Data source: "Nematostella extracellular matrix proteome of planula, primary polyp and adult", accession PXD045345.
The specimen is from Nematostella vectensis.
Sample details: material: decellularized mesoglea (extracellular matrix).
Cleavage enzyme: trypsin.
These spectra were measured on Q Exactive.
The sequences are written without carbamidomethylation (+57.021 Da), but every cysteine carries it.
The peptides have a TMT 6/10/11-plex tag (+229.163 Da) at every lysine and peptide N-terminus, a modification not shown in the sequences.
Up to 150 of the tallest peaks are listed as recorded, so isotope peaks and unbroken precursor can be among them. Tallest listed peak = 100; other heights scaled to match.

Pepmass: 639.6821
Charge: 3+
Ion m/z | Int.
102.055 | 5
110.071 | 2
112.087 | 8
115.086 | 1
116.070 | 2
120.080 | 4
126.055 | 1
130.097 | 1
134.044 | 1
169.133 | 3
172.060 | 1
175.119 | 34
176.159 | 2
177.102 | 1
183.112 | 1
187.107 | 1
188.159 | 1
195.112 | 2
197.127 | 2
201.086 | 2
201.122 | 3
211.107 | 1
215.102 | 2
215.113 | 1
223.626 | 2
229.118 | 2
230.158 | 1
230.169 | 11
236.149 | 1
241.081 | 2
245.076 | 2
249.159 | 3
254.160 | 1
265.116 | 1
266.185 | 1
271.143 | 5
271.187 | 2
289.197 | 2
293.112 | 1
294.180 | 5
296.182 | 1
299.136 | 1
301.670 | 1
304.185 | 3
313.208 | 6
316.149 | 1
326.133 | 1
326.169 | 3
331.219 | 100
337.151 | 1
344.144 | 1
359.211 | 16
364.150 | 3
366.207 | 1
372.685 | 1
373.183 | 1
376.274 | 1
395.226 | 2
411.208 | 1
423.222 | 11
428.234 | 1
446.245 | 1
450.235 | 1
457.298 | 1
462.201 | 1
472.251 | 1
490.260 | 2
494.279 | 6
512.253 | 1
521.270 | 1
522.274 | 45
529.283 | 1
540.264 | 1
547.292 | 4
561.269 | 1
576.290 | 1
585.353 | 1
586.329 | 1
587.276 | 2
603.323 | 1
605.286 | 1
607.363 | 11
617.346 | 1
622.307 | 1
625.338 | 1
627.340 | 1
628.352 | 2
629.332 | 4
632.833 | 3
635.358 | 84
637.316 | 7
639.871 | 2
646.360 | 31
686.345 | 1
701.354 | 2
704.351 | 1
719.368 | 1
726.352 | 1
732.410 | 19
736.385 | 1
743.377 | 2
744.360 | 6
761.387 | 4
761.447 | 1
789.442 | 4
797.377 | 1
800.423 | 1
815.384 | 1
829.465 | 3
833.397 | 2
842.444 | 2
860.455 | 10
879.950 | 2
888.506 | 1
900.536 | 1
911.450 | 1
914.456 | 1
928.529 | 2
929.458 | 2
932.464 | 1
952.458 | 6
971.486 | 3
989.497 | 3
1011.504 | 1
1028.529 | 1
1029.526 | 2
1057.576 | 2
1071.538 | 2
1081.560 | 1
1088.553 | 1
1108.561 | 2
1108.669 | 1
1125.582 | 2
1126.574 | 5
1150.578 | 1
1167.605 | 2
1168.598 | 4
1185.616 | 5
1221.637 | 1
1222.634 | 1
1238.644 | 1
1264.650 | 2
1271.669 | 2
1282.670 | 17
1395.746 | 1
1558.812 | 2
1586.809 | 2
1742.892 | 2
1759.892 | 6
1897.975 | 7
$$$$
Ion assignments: 102.055 (E immonium), 112.087 (R-NH3 immonium), 169.133 (int(PV-CO)), 175.119 (y1), 183.112 (int(VT-H2O)), 187.107 (int(VD-CO)), 195.112 (int(PP)), 197.127 (int(PV)), 201.122 (int(VT)), 211.107 (int(VE-H2O)), 215.102 (int(VD)), 215.113 (y3-NH3++), 223.626 (y3++), 229.118 (int(VE)), 230.169 (tag ion), 294.180 (int(PPV)), 313.208 (y2-H2O), 316.149 (int(DVT)), 326.133 (int(EVD-H2O)), 326.169 (int(PVE)), 331.219 (y2), 344.144 (int(EVD)), 359.211 (b1), 372.685 (y6-NH3++), 373.183 (int(TDR)), 423.222 (int(PPVE)), 428.234 (y3-H2O), 446.245 (y3), 472.251 (int(VTDR)), 494.279 (a2), 522.274 (b2), 529.283 (y4-H2O), 540.264 (int(PVEVD)), 547.292 (y4), 607.363 (a3), 617.346 (b3-H2O), 628.352 (y5-H2O), 629.332 (y5-NH3), 632.833 (y11-H2O++), 635.358 (b3), 637.316 (int(PPVEVD)), 646.360 (y5), 732.410 (b4), 743.377 (y6-H2O), 744.360 (y6-NH3), 761.387 (y6), 829.465 (b5), 842.444 (y7-H2O), 860.455 (y7), 900.536 (a6), 928.529 (b6), 971.486 (y8-H2O), 989.497 (y8), 1057.576 (b7), 1071.538 (y9-NH3), 1167.605 (y10-H2O), 1168.598 (y10-NH3), 1185.616 (y10), 1264.650 (y11-H2O), 1271.669 (b9), 1282.670 (y11), 1395.746 (y12), 1558.812 (y13), 1586.809 (b12)
Best match: EYIPPVEVDVTDRR (confidence 99%)
Modified residues: only the fixed ones; Mass error: +2.0 ppm; Matched intensity: 80%; Bond coverage: 13 of 13; Source protein: Major vault protein (NEMVEDRAFT_v1g190506, A7SJL4); Residues: 370-383; Observed mass: 1916.024 Da; Order not shown by the fragments: none